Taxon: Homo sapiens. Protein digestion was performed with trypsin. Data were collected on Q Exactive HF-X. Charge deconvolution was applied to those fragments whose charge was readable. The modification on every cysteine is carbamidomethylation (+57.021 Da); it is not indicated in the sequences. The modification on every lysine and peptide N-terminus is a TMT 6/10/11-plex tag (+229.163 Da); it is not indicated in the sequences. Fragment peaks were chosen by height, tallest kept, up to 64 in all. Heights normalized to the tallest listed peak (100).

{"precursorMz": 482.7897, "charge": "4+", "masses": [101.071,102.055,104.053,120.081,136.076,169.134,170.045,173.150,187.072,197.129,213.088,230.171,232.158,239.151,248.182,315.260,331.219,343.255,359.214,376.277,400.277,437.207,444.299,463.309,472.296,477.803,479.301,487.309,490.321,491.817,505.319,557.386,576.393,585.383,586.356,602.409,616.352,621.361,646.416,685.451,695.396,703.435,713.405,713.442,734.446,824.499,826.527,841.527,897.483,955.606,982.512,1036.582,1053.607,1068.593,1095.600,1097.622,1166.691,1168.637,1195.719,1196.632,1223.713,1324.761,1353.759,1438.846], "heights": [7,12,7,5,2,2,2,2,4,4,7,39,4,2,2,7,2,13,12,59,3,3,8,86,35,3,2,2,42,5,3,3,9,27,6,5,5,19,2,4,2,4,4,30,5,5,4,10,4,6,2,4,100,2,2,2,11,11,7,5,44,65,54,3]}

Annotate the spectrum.
imm(E) at 102.055, internal-GE at 187.072, internal-PD at 213.088, intact tag at 230.171, y2++ at 232.158, a1+ at 315.260, b1+ at 343.255, y1+ at 376.277, b2+ at 400.277, y2+ at 463.309, y3+ at 576.393, b3+ at 586.356, b5-NH3+ at 824.499, b5+ at 841.527, b7-NH3+ at 1036.582, b7+ at 1053.607, b8+ at 1166.691, a9+ at 1195.719, b9+ at 1223.713

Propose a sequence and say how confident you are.
LGWVRPDLGELSK 99%

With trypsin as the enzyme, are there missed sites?
Zero missed sites.

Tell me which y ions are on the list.
y1, y2 and y3.